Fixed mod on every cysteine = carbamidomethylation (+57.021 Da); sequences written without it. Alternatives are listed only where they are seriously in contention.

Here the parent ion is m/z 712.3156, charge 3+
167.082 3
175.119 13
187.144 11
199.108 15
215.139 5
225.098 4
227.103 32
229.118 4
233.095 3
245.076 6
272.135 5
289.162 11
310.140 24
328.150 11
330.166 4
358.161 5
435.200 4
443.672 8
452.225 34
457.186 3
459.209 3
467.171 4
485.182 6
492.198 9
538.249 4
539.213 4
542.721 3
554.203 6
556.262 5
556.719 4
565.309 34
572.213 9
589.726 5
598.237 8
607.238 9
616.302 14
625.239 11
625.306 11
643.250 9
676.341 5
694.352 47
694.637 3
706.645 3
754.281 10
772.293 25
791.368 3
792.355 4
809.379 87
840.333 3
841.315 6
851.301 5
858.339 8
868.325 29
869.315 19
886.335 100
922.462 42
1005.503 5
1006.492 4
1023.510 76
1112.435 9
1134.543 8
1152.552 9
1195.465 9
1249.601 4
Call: EMSHSAENPETLDEIYNR
Confidence: 0.99
Modifications: none
Chemical formula: C88H135N25O35S
Theoretical neutral mass: 2133.9273 Da
Precursor mass error: -1.1 ppm
Bonds covered: 14 of 17
Species: Homo sapiens
Observed mass: 2133.925 Da
What each peak is:
175.119: y1
187.144: internal TL-CO
199.108: internal PE-CO
215.139: internal TL
225.098: internal SH
227.103: internal PE
229.118: internal LD
233.095: a2
245.076: internal DE
272.135: y2-NH3
289.162: y2
310.140: internal PET-H2O
328.150: internal PET
330.166: internal TLD
358.161: internal LDE
435.200: y3-NH3
443.672: b8^2+
452.225: y3
457.186: a4
459.209: internal ETLD
467.171: b4-H2O
485.182: b4
492.198: b9^2+
554.203: b5-H2O
556.262: internal PETLD
556.719: b10^2+
565.309: y4
572.213: b5
598.237: b11-H2O^2+
607.238: b11^2+
616.302: y10-H2O^2+
625.239: b6-H2O
625.306: y10^2+
643.250: b6
676.341: y5-H2O
694.352: y5
706.645: prec-NH3^3+
754.281: b7-H2O
772.293: b7
791.368: y6-H2O
792.355: y6-NH3
809.379: y6
858.339: a8
868.325: b8-H2O
869.315: b8-NH3
886.335: b8
922.462: y7
1005.503: y8-H2O
1006.492: y8-NH3
1023.510: y8
1112.435: b10
1134.543: y9-H2O
1152.552: y9
1195.465: b11-H2O
1249.601: y10

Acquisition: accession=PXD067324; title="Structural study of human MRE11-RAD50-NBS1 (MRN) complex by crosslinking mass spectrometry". The sample was taken from Homo sapiens. Experimental condition: material: purified recombinant MRN complex with ATM and DNA; strain: Expi293F (expression host); treatment: BS3 crosslinking with 80 bp dsDNA, ATP and ATM; extract: in-gel trypsin digest. The proteins had been digested by trypsin. Instrument used: Orbitrap Exploris 480. Note that fragments of known charge are reported as if singly charged.